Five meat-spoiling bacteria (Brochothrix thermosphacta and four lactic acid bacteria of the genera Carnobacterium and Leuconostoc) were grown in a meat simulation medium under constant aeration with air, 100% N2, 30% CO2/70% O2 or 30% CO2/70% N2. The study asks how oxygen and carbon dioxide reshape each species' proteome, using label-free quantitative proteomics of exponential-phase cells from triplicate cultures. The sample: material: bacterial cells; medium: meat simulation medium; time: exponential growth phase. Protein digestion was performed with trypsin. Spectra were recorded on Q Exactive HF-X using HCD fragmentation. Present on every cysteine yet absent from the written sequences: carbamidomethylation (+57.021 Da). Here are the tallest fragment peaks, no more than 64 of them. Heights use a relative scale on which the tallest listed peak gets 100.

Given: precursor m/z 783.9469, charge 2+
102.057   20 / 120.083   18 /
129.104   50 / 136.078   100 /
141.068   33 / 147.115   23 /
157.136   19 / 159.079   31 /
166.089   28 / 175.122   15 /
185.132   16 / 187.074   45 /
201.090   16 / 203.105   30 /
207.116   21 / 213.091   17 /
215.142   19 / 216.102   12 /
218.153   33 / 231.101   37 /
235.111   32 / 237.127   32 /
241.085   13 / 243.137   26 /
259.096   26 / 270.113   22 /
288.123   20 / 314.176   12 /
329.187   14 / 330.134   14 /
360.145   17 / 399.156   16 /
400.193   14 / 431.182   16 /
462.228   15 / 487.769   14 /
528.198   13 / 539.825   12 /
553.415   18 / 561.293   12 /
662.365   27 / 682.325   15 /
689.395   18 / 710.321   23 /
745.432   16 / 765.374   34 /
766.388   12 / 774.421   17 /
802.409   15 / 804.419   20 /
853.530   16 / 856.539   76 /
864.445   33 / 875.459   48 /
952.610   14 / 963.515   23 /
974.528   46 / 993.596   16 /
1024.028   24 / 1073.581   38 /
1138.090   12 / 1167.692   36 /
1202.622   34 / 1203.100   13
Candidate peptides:
- KVILVGDGAVGSAYAF (0.80)
Matched peaks: 136.078 [imm Y]; 1167.692 [b13]; 237.127 [y2]; 166.089 [y1]; 120.083 [imm F]; 553.415 [b5]; 853.530 [b9]; 400.193 [y3]; 539.825 [b12-H2O^2+]